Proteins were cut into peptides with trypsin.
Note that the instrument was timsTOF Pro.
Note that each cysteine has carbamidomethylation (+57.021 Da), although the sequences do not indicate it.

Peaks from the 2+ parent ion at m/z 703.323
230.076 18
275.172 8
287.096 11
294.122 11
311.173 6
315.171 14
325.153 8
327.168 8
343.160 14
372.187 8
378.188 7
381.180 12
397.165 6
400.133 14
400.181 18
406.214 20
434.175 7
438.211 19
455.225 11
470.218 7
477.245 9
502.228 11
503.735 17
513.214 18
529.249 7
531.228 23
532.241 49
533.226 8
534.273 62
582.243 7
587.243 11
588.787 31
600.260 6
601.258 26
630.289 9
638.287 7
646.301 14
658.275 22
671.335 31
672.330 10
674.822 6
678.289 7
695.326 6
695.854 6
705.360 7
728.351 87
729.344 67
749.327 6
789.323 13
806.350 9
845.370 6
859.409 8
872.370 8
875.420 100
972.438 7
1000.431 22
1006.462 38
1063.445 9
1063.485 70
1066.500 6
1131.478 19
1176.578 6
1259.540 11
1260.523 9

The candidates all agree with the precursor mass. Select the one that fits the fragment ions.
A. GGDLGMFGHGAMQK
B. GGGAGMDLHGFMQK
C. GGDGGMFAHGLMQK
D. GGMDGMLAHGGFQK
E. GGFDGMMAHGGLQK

The answer is GGDLGMFGHGAMQK, option A.

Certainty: 0.99
Ions assigned: b3+ (230.076) | y2+ (275.172) | b4-H2O+ (325.153) | b4+ (343.160) | a5+ (372.187) | int(HGAM) (397.165) | b5+ (400.181) | y3+ (406.214) | y8++ (438.211) | y4+ (477.245) | y9++ (503.735) | b6-H2O+ (513.214) | b6+ (531.228) | y10++ (532.241) | y5+ (534.273) | y11++ (588.787) | y12++ (646.301) | y6+ (671.335) | y13++ (674.822) | b7+ (678.289) | y7+ (728.351) | b9+ (872.370) | y8+ (875.420) | a11+ (972.438) | b11+ (1000.431) | y9+ (1006.462) | y10+ (1063.485) | b12+ (1131.478) | y11+ (1176.578) | b13+ (1259.540)